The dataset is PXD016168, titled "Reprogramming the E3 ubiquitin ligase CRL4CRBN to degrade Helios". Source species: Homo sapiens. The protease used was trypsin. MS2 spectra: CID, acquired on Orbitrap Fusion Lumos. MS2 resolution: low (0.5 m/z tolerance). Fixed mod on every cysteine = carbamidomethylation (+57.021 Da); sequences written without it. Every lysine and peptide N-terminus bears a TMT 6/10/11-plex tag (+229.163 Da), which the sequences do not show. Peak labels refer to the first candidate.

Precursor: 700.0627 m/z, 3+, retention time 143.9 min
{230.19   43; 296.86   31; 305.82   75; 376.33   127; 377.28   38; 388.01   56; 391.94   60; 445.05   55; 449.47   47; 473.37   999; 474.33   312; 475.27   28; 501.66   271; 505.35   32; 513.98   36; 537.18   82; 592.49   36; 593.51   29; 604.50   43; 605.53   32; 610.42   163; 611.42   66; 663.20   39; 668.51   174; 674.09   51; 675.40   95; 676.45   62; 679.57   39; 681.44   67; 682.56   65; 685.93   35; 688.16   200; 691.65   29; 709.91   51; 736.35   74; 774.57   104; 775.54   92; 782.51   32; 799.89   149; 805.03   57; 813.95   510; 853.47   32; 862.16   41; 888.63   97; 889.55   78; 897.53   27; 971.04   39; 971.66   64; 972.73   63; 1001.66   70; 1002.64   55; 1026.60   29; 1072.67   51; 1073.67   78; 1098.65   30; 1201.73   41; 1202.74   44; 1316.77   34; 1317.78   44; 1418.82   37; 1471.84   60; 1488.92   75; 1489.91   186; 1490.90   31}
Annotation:
* 376.33 = y1
* 473.37 = y2
* 610.42 = y3
* 305.82 = y3 2+
* 681.44 = y4
* 782.51 = y5
* 391.94 = y5 2+
* 897.53 = y6
* 449.47 = y6 2+
* 1026.60 = y7
* 513.98 = y7 2+
* 505.35 = b2
* 604.50 = b3
* 675.40 = b4
* 774.57 = b5
* 888.63 = b6
* 1001.66 = b7
* 501.66 = b7 2+
* 1072.67 = b8
* 537.18 = b8 2+
* 1201.73 = b9
* 1316.77 = b10
* 1488.92 = b12
* 1471.84 = b12-NH3
* 474.33 = y2 M+1
* 611.42 = y3 M+1
* 1002.64 = b7 M+1
Call: FQVAVNLAEDTAHPK - very high, 99%
Mods: only the fixed ones | Precursor error: +1.8 ppm | Protein: E3 ubiquitin-protein ligase TRIM4 (TRIM4, Q9C037) | Protein positions: 305-319 | Protein's organism: Homo sapiens | Precursor neutral mass: 2097.166 Da | Residues the ladder does not order: F1-Q2